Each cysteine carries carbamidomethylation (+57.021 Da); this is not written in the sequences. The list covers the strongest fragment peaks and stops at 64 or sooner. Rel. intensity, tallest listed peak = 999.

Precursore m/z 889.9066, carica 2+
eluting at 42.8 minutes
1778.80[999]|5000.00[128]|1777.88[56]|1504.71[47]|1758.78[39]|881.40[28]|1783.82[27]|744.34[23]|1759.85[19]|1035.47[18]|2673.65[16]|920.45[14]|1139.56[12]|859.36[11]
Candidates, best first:
  HDQSYLDEANAM[+15.9949]QIK, probability 60%
Interpreted peaks:
744.34 → b6+
859.36 → b7+
881.40 → p-NH3++
920.45 → y8+
1035.47 → y9+
1778.80 → p+

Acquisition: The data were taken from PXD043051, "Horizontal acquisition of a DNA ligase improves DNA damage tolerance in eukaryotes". Species sampled: Adineta vaga. Sample details: material: whole animal soluble protein extract. The enzyme used for digestion was trypsin. Spectrometer: timsTOF Pro.